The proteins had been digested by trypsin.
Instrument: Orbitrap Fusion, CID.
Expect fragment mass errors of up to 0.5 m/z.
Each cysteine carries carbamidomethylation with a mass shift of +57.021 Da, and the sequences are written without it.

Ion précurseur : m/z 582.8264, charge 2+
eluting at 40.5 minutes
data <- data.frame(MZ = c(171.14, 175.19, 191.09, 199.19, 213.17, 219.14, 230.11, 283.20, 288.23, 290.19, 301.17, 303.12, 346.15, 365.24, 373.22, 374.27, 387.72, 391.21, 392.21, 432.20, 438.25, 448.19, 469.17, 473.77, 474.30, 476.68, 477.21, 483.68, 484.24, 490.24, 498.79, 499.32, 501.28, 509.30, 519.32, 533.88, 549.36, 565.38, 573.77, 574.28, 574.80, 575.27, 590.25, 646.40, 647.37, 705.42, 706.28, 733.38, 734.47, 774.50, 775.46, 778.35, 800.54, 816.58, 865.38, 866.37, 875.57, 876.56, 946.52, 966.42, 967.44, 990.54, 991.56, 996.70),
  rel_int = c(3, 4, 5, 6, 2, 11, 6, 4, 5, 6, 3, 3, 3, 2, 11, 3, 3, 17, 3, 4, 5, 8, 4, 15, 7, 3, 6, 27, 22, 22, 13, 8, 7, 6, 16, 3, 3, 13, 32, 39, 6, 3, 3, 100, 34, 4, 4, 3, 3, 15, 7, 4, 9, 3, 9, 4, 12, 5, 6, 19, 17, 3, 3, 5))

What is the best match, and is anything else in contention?
1. FAATKPFVQR, probability 99%

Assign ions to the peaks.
[(175.19, "y1+"), (303.12, "y2+"), (549.36, "y4+"), (646.40, "y5+"), (774.50, "y6+"), (387.72, "y6++"), (875.57, "y7+"), (438.25, "y7++"), (946.52, "y8+"), (473.77, "y8++"), (509.30, "y9++"), (219.14, "b2+"), (290.19, "b3+"), (391.21, "b4+"), (519.32, "b5+"), (990.54, "b9+"), (373.22, "b4-H2O+"), (501.28, "b5-H2O+"), (191.09, "a2+"), (574.28, "precursor-H2O++"), (374.27, "b4-H2O+ isotope"), (392.21, "b4+ isotope"), (647.37, "y5+ isotope"), (775.46, "y6+ isotope"), (876.56, "y7+ isotope"), (991.56, "b9+ isotope")]

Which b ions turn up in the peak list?
b2, b3, b4, b5 and b9.

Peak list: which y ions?
y1, y2, y4, y5, y6, y7, y8 and y9.